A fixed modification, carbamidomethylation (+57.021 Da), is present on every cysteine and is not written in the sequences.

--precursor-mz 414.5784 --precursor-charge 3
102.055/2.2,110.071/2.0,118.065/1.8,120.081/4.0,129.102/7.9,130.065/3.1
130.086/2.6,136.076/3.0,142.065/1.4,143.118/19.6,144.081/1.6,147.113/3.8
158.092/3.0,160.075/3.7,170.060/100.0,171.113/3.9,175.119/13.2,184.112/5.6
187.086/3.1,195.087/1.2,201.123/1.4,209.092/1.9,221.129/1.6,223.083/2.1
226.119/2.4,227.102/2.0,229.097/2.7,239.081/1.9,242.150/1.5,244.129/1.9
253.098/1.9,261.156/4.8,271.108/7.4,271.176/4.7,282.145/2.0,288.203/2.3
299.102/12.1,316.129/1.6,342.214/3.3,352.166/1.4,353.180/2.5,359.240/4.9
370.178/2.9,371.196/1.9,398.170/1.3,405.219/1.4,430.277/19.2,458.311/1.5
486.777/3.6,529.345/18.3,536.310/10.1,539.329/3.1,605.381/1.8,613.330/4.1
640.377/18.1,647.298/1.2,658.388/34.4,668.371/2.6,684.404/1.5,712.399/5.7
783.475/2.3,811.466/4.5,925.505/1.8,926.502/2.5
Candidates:
1. GLVDRLEVVNK, probability 0.90
Calculated mass: 1240.7139 Da
Precursor error: -0.5 ppm
Cleavages seen: 4 of 10
Organism: Mus musculus
Ions assigned: a2 (143.118), y9++ (536.310), y1-H2O (129.102), y2 (261.156), b2 (171.113), y1 (147.113), y8++ (486.777), y3-H2O (342.214), y1-NH3 (130.086), immonium E (102.055), y2-NH3 (244.129)

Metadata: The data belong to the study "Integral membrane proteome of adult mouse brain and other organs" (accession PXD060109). The sample was prepared from Mus musculus. Conditions of this sample: genotype: wild type; material: heart; extract: integral membrane fraction (carbonate-extracted); time: adult. Protease for the digest: trypsin.